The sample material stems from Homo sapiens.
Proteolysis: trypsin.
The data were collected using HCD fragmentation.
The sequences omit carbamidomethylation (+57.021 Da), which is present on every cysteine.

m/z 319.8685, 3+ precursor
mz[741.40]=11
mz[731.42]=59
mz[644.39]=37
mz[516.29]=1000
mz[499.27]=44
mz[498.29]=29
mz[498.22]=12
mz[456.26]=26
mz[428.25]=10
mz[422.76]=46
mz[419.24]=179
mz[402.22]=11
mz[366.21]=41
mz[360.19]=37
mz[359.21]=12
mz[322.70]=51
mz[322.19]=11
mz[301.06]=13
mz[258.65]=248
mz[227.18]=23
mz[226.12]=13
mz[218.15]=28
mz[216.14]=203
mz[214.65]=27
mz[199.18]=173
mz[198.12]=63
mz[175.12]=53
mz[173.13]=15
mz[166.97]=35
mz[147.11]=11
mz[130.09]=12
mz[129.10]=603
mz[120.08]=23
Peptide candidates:
1. LLSKPPFR, 0.99
Molecular formula: C46H76N12O10
Error: +3.1 ppm
Cleavages seen: 7 of 7
Organism: Homo sapiens
Precursor neutral mass: 956.584 Da
Fragment annotation:
mz[741.40]=11 unassigned
mz[731.42]=59 y6
mz[644.39]=37 y5
mz[516.29]=1000 y4
mz[499.27]=44 y4-NH3
mz[498.29]=29 y4-H2O
mz[498.22]=12 unassigned
mz[456.26]=26 unassigned
mz[428.25]=10 unassigned
mz[422.76]=46 y7++
mz[419.24]=179 y3
mz[402.22]=11 y3-NH3
mz[366.21]=41 y6++
mz[360.19]=37 unassigned
mz[359.21]=12 unassigned
mz[322.70]=51 y5++
mz[322.19]=11 y2
mz[301.06]=13 unassigned
mz[258.65]=248 y4++
mz[227.18]=23 b2
mz[226.12]=13 unassigned
mz[218.15]=28 unassigned
mz[216.14]=203 internal SK
mz[214.65]=27 unassigned
mz[199.18]=173 a2
mz[198.12]=63 internal SK-H2O
mz[175.12]=53 y1
mz[173.13]=15 unassigned
mz[166.97]=35 unassigned
mz[147.11]=11 unassigned
mz[130.09]=12 unassigned
mz[129.10]=603 unassigned
mz[120.08]=23 imm. F